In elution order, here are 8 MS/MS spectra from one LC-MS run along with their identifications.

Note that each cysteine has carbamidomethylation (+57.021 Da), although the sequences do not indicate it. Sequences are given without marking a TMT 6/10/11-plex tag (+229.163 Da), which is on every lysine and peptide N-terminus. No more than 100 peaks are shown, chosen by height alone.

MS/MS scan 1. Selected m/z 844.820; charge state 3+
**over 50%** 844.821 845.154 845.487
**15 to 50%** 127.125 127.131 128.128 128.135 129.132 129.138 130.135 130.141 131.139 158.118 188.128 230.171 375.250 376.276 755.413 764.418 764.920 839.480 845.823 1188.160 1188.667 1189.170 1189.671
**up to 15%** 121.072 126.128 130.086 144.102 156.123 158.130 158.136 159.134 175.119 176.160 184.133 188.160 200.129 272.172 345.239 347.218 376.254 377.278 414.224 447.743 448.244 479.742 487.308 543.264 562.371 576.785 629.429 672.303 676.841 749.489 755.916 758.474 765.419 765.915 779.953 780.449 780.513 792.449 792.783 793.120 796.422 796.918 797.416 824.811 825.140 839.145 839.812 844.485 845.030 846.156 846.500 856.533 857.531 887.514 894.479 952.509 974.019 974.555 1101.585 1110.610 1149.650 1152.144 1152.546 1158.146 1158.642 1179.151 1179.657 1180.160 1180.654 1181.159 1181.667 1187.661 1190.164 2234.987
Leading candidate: KEEEGQKEEEKPR (good, 90%)
Calculated mass: 2531.4367 Da
Source protein: PC4 and SFRS1-interacting protein (Psip1, Q99JF8)
Assigned peaks:
precursor^3 M+1 845.154
precursor^3 844.821
precursor^3 M+2 845.487
precursor^3 M+3 845.823
tag reporter 130.135
tag reporter 130.141
tag reporter 129.132
intact tag 230.171
tag reporter 128.128
tag reporter 128.135
tag reporter 129.138
tag reporter 127.131
precursor-17^3 M+1 839.480
tag reporter 131.139
tag reporter 127.125
tag reporter 126.128
y9^2 779.953
y3 629.429
y5 887.514
precursor-17^3 839.145
y2 272.172
b10^2 952.509
y1 175.119
y9^2 M+1 780.449
precursor-17^3 M+2 839.812
y4 758.474
b4 974.555

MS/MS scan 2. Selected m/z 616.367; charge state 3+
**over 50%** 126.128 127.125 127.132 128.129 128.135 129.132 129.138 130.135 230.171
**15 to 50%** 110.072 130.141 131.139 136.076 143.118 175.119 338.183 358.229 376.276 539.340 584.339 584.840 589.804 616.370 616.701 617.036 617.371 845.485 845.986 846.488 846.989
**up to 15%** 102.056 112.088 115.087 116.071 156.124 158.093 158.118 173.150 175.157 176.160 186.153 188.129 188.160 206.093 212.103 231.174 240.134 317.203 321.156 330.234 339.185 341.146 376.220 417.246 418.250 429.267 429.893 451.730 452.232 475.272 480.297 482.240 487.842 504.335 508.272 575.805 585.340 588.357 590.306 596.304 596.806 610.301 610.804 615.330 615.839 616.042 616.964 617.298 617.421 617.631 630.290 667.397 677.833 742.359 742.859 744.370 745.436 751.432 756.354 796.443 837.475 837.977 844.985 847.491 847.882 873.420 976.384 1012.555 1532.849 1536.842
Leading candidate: QAGEEEKLQK (good, 90%)
Calculated mass: 1846.0769 Da
Source protein: ATP-binding cassette sub-family F member 1 (Abcf1, Q6P542)
Assigned peaks:
tag reporter 126.128
tag reporter 129.132
intact tag 230.171
tag reporter 130.135
tag reporter 127.132
tag reporter 128.135
tag reporter 128.129
tag reporter 129.138
tag reporter 127.125
precursor^3 616.370
precursor^3 M+1 616.701
tag reporter 131.139
y1 376.276
precursor^3 M+2 617.036
tag reporter 130.141
b1 358.229
precursor^3 M+3 617.371
y9^2 745.436
a1 330.234
y2 504.335
y4^2 487.842
intact tag M+1 231.174
immonium E 102.056
b2 429.267
b5 744.370
b6 873.420

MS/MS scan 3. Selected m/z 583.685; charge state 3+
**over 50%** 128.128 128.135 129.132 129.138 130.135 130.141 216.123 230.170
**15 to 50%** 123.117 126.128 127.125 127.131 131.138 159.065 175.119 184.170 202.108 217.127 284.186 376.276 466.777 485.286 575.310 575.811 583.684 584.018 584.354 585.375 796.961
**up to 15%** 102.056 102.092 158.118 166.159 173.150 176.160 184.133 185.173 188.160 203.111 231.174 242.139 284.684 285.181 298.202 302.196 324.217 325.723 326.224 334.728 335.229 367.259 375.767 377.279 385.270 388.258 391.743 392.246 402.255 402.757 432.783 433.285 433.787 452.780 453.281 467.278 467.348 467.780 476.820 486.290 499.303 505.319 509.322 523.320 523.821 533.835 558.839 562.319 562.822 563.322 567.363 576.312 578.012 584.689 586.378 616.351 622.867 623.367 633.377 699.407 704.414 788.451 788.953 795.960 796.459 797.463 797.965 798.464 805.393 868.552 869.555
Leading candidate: SKEELAQEK (good, 90%)
Calculated mass: 1748.0288 Da
Source protein: Bromodomain-containing protein 3 (Brd3, Q8K2F0)
Assigned peaks:
tag reporter 129.132
tag reporter 130.141
tag reporter 130.135
tag reporter 128.128
tag reporter 129.138
intact tag 230.170
tag reporter 128.135
tag reporter 126.128
tag reporter 127.131
precursor^3 M+1 584.018
tag reporter 131.138
tag reporter 127.125
b4^2 466.777
precursor^3 583.684
y1 376.276
precursor^3 M+2 584.354
b4^2 M+1 467.278
y2 505.319
b5^2 523.320
y4 704.414
b3^2 402.255
y3 633.377
intact tag M+1 231.174
b7^2 M+1 623.367
b6^2 558.839
b5^2 M+1 523.821
precursor^3 M+3 584.689
immonium E 102.056
precursor-17^3 578.012
y3-17 616.351
b7^2 622.867
b3^2 M+1 402.757
y1 M+1 377.279
b4^2 M+2 467.780

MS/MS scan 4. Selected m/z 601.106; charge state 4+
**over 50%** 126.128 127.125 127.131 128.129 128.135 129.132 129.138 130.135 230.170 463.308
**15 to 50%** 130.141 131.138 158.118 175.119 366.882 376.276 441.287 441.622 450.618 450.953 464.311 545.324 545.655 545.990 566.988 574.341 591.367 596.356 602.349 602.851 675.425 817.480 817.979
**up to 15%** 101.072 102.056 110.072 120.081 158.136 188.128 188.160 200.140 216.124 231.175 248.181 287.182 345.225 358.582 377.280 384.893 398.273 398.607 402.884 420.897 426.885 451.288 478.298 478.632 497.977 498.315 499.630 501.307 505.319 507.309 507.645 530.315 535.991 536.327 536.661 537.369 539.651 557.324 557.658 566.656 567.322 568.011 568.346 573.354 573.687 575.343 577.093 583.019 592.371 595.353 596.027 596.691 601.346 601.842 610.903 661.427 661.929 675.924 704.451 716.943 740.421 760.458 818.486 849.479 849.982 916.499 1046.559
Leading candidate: KKEFEM(ox)SNLQSK (firm, 99%)
Calculated mass: 2400.3858 Da
Assigned peaks:
y2 463.308
intact tag 230.170
tag reporter 128.129
tag reporter 126.128
tag reporter 129.132
tag reporter 127.125
tag reporter 130.135
tag reporter 127.131
tag reporter 129.138
tag reporter 128.135
y1 376.276
tag reporter 130.141
tag reporter 131.138
y3 591.367
b5^3 450.618
b5^2 675.425
y3-17 574.341
b5^3 M+1 450.953
y2 M+1 464.311
b8^3 M+1 566.988
b5^2 M+1 675.924
b8^3 566.656
y3 M+1 592.371
intact tag M+1 231.175
b3^3 358.582
y3-17 M+1 575.343
b8^2 849.479
b8^3 M+2 567.322
b5^3 M+2 451.288
b6^3 499.630
y3-18 573.354
immonium E 102.056
b4^2 610.903
y3-18^2 287.182
immonium F 120.081
y4 704.451
y1 M+1 377.280
immonium Q 101.072
b3^2 537.369
b8^2 M+1 849.982

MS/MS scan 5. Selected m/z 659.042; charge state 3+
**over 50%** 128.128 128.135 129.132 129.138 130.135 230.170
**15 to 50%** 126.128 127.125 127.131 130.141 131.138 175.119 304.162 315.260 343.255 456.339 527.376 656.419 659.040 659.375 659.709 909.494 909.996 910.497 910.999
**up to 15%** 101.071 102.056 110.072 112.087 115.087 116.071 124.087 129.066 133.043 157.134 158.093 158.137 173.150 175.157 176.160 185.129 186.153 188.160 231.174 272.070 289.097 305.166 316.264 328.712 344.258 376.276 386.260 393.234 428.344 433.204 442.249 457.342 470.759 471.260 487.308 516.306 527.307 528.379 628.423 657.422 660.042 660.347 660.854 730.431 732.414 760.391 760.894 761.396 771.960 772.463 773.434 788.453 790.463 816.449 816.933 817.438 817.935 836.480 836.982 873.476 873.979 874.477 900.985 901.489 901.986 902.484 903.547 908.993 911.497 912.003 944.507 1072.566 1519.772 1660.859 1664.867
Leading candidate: LIAECQQLKEER (firm, 99%)
Calculated mass: 1974.0974 Da
Source protein: Serine/threonine-protein kinase SIK3 (Sik3, Q6P4S6)
Assigned peaks:
intact tag 230.170
tag reporter 129.132
tag reporter 130.135
tag reporter 129.138
tag reporter 128.135
tag reporter 128.128
tag reporter 127.125
tag reporter 130.141
tag reporter 126.128
precursor^3 M+1 659.375
tag reporter 127.131
b1 343.255
y1 175.119
y2 304.162
tag reporter 131.138
precursor^3 659.040
precursor^3 M+2 659.709
b2 456.339
b4 656.419
b3 527.376
a1 315.260
precursor^3 M+3 660.042
immonium C(cam) 133.043
b4 M+1 657.422
y11^2 816.933
y11^2 M+1 817.438
intact tag M+1 231.174
internal-KE 487.308
y10^2 M+1 760.894
b1 M+1 344.258
immonium R-17 112.087
y1-17 158.093
y10^2 760.391
immonium Q 101.071
a2 428.344
b2 M+1 457.342
immonium E 102.056
b5 816.449
internal-CQ 289.097
b3 M+1 528.379
internal-IA-28 157.134
b10^2 M+1 836.982
y3 433.204
b7 1072.566
b10^2 836.480
a1 M+1 316.264
a4 628.423
b6 944.507
y5 903.547
y10 1519.772
y2 M+1 305.166
y11^2 M+2 817.935
y4 790.463
y4-17 773.434
b9^2 771.960
y10^2 M+2 761.396
internal-IA 185.129
b9^2 M+1 772.463
y6^2 516.306
a5 788.453

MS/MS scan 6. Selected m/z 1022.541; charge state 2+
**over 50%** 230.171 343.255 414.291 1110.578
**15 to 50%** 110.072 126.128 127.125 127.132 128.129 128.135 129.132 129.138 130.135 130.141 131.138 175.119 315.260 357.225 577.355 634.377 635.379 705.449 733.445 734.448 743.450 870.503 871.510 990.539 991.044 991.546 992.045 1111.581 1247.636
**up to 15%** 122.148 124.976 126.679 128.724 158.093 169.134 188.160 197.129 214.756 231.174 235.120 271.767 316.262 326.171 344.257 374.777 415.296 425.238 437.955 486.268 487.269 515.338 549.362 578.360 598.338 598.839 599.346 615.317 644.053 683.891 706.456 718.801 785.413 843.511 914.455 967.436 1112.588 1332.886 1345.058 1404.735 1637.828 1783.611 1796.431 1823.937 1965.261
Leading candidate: LAYGVHPVEVAEEVM(ox)R (firm, 99%)
Calculated mass: 2043.0662 Da
Source protein: Dehydrogenase/reductase SDR family member 7C (Dhrs7c, Q8CHS7)
Assigned peaks:
intact tag 230.171
b1 343.255
b2 414.291
y10-64 1110.578
precursor-64^2 M+1 991.044
b5 733.445
b4 634.377
a1 315.260
b4 M+1 635.379
immonium H 110.072
y10-64 M+1 1111.581
b3 577.355
tag reporter 130.135
tag reporter 129.138
a5 705.449
precursor-64^2 M+2 991.546
tag reporter 128.135
tag reporter 129.132
tag reporter 131.138
b6 870.503
tag reporter 127.125
precursor-64^2 990.539
tag reporter 130.141
b6 M+1 871.510
tag reporter 126.128
y11-64 1247.636
tag reporter 128.129
y1 175.119
precursor-64^2 M+3 992.045
b5 M+1 734.448
tag reporter 127.132
y3-64 357.225
b2 M+1 415.296
y10-64 M+2 1112.588
b3 M+1 578.360
b9^2 M+1 598.839
internal-HP 235.120
a5 M+1 706.456
a3 549.362
y7-64 785.413
internal-PV-28 169.134
internal-PVE 326.171
b9^2 598.338
y4-64 486.268
intact tag M+1 231.174
y1-17 158.093
internal-PVEV 425.238
y15-64 1637.828
b1 M+1 344.257
a1 M+1 316.262
internal-PV 197.129
b9^2 M+2 599.346
y8-64 914.455
y4-64 M+1 487.269

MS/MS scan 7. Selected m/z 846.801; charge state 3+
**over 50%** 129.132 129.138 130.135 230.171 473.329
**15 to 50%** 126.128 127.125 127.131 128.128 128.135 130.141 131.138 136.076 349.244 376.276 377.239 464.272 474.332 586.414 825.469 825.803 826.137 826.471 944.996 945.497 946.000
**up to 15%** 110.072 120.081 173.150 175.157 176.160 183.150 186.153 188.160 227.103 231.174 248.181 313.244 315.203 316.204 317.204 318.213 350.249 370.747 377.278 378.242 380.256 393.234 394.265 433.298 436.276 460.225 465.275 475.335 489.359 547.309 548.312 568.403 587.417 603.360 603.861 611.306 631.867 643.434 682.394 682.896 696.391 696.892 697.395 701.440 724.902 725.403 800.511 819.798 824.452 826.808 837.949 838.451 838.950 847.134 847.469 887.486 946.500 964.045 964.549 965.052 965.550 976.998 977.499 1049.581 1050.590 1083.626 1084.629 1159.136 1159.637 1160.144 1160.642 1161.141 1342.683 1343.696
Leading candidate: FSM(ox)PGFKGEGPEVDIPK (firm, 99%)
Calculated mass: 2537.3808 Da
Source protein: AHNAK nucleoprotein (Ahnak, E9Q616)
Assigned peaks:
y2 473.329
intact tag 230.171
tag reporter 129.132
tag reporter 130.135
tag reporter 129.138
tag reporter 128.135
y1 376.276
tag reporter 128.128
precursor-64^3 M+1 825.803
tag reporter 126.128
tag reporter 127.131
tag reporter 127.125
y3 586.414
precursor-64^3 M+2 826.137
y2 M+1 474.332
tag reporter 131.138
precursor-64^3 825.469
tag reporter 130.141
precursor-64^3 M+3 826.471
b2 464.272
b1 377.239
a1 349.244
b3-64 547.309
y3 M+1 587.417
y1 M+1 377.278
intact tag M+1 231.174
a2 436.276
y14^2 964.549
y4 701.440
b2 M+1 465.275
immonium F 120.081
y14^2 M+2 965.550
y8 1083.626
y14^2 M+1 965.052
y2 M+2 475.335
a1 M+1 350.249
y3-18 568.403
y8 M+1 1084.629
b14^2 M+1 977.499
b3-64 M+1 548.312
b14^2 976.998
b1 M+1 378.242
b3 611.306
y5 800.511

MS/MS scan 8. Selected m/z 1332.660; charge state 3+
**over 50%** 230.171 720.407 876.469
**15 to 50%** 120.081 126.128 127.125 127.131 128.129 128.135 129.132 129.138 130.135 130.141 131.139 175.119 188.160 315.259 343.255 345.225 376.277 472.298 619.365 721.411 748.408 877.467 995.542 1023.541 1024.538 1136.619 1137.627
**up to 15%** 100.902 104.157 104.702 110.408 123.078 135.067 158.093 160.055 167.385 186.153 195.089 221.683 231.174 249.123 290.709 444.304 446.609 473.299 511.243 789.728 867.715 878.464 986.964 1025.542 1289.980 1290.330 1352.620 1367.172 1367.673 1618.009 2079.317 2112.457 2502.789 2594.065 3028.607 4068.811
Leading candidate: IEFEQFLPM(ox)M(ox)QAISNNKDQGGYEDFVEGLR (good, 90%)
Calculated mass: 3994.9487 Da
Source protein: Myosin light chain 1/3, skeletal muscle isoform (Myl1, P05977)
Assigned peaks:
intact tag 230.171
y6 720.407
b5 876.469
b2 472.298
tag reporter 128.129
b6 1023.541
tag reporter 130.141
tag reporter 129.132
tag reporter 128.135
y3 345.225
tag reporter 130.135
tag reporter 129.138
tag reporter 127.131
b6 M+1 1024.538
b1 343.255
b7 1136.619
y6 M+1 721.411
tag reporter 126.128
b4 748.408
a1 315.259
tag reporter 127.125
b5 M+1 877.467
y1 175.119
b3 619.365
tag reporter 131.139
b7 M+1 1137.627
immonium F 120.081
a6 995.542
b6 M+2 1025.542
intact tag M+1 231.174
y12-17 1352.620
a2 444.304
b2 M+1 473.299
b5 M+2 878.464
y1-17 158.093

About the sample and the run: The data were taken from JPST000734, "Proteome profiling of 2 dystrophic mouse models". Sample source (organism): Mus musculus. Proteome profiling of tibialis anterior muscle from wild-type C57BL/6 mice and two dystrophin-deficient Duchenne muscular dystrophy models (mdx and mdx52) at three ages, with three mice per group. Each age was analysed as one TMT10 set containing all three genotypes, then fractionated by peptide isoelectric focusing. Proteolysis was carried out with trypsin. How were the spectra acquired? On Q Exactive, using HCD.